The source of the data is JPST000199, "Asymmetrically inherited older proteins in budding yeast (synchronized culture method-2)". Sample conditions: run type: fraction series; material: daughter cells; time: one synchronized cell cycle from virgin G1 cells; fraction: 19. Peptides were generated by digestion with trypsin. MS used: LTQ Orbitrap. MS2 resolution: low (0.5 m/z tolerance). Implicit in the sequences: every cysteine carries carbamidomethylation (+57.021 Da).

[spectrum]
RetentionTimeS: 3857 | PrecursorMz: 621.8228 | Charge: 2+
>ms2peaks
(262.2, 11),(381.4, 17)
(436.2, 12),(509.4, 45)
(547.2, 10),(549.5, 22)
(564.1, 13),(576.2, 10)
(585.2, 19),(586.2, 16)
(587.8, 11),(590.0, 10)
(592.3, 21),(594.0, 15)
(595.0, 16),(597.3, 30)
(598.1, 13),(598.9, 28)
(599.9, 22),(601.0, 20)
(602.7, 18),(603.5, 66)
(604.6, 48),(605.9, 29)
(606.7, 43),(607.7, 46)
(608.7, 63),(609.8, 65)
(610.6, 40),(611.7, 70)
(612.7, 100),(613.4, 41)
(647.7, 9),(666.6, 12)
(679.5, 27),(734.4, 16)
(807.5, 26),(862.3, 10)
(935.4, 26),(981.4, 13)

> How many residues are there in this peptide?
It has 10 residues.

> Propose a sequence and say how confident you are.
CFQQAVQLSR[Label:13C(6)] (near certain, 99%)

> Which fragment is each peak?
y3 at 381.4, b3 at 436.2, y4 at 509.4, b4-NH3 at 547.2, b4 at 564.1, y5 at 608.7, p-H2O 2+ at 612.7, y6 at 679.5, b6 at 734.4, y7 at 807.5, b7 at 862.3, y8 at 935.4

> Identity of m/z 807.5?
For m/z 807.5, the assignment is y7: the last 7 residues (QAVQLSR), charge 1+.

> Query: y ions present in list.
y3, y4, y5, y6, y7 and y8.